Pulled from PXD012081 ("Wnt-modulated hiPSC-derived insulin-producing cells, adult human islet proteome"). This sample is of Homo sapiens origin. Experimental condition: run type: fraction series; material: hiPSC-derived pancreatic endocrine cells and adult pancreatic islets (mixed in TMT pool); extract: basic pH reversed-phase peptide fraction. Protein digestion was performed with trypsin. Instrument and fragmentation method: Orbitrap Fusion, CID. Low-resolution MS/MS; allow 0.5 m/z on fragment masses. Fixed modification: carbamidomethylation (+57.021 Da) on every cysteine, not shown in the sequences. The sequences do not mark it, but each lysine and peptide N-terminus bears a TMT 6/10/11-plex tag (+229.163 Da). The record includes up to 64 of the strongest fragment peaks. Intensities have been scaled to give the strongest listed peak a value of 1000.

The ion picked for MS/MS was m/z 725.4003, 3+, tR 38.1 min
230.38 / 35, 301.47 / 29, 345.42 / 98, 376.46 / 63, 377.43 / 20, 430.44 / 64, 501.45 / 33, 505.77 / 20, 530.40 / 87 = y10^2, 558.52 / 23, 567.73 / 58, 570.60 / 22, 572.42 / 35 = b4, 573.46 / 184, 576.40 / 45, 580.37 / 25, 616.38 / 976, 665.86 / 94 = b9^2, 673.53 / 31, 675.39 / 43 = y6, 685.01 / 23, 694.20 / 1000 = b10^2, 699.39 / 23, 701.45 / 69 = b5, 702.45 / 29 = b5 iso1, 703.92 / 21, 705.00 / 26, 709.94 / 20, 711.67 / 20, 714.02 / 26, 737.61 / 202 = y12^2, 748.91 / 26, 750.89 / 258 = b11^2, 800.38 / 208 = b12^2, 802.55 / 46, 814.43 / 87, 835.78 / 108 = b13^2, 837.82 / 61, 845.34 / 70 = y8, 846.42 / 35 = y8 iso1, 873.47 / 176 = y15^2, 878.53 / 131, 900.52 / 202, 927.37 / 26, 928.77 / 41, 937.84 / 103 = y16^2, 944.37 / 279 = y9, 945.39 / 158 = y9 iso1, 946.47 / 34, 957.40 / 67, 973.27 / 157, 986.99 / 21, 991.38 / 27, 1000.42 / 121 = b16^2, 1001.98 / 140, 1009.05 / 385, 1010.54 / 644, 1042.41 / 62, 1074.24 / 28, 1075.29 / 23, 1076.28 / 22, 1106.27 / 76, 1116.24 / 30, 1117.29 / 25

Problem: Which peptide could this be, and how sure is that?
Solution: AEAAEKGDVGLVAENSR
Confidence in the match: 99%
Runners-up: none

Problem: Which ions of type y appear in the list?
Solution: y6, y8, y9, y10, y12, y15 and y16.